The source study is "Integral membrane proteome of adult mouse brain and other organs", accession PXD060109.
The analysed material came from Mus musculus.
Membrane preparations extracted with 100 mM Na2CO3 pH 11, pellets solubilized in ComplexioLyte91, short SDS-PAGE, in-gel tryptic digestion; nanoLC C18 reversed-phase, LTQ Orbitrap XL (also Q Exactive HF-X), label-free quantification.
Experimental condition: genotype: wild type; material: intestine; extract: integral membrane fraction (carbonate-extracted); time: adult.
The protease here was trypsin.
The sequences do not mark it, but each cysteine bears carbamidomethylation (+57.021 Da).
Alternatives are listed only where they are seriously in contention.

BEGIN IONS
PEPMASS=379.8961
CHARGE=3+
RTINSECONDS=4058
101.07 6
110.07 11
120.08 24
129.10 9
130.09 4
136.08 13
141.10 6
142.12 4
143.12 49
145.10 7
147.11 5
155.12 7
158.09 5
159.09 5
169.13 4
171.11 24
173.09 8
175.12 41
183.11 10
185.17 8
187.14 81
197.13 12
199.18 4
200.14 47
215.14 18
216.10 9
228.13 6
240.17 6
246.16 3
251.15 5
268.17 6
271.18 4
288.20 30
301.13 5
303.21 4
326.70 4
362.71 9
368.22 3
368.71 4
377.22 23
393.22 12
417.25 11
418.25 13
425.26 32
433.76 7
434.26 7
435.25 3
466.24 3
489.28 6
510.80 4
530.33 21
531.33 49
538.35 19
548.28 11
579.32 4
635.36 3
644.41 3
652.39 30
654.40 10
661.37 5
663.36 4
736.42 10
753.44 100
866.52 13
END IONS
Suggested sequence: VATITNIHLR
Match confidence: 99%
Mods: none | Molecular formula: C50H88N16O14 | Theoretical neutral mass: 1136.6666 Da | Error: -0.1 ppm | Explained intensity: 67% | Protein match: Sucrase-isomaltase, intestinal (Mgam, A0A571BF69) | Organism: Mus musculus | Residues the ladder does not order: V1-A2
Fragment ions:
110.07: Imm-H
143.12: a2
145.10: int AT-CO
158.09: y1-NH3
171.11: b2
173.09: int AT
175.12: y1
187.14: int TI-CO
197.13: int TI-H2O
200.14: int NI-CO
215.14: int TI
216.10: int TN
228.13: int NI
251.15: int IH
271.18: y2-NH3
288.20: y2
326.70: y5 2+
368.22: y6-H2O 2+
368.71: y6-NH3 2+
377.22: y6 2+
425.26: y3
433.76: y7 2+
466.24: int TNIH
510.80: y9-H2O 2+
538.35: y4
635.36: y5-NH3
652.39: y5
736.42: y6-NH3
753.44: y6
866.52: y7